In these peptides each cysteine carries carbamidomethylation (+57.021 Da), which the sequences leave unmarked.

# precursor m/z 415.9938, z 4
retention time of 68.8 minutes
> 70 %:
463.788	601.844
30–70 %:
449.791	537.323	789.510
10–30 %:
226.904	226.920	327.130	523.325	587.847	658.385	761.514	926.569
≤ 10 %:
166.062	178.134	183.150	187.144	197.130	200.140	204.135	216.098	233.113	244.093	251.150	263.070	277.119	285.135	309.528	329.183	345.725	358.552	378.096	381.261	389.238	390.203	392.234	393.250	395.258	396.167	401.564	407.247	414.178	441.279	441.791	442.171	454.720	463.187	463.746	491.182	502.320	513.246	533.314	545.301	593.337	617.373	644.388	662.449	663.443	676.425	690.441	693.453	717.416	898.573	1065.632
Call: LHRLGLVHFELLVD [0.99]
Molecular formula: C78H125N21O19; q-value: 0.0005; Neutral mass: 1659.946 Da; Residues whose order the peaks leave open: L1-H2, L4-L6, V13-D14
Assignments: 233.113 -> y_2, 251.150 -> b_2, 277.119 -> internal FE, 285.135 -> internal HF, 309.528 -> b_8^3+, 345.725 -> b_6^2+, 358.552 -> b_9^3+, 389.238 -> b_3-H2O, 390.203 -> internal FEL, 395.258 -> b_7^2+, 396.167 -> internal HFE-H2O, 401.564 -> b_10^3+, 407.247 -> b_3, 414.178 -> internal HFE, 463.788 -> b_8^2+, 502.320 -> b_4-H2O, 513.246 -> internal VHFE, 537.323 -> b_9^2+, 601.844 -> b_10^2+, 658.385 -> b_11^2+, 662.449 -> a_6, 690.441 -> b_6, 761.514 -> a_7, 789.510 -> b_7, 898.573 -> a_8, 926.569 -> b_8

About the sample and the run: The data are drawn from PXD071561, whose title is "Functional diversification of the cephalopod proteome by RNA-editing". Biological source: Doryteuthis pealeii. Cleavage enzyme: trypsin. The spectra come from Orbitrap Exploris 480, and fragmentation was by HCD.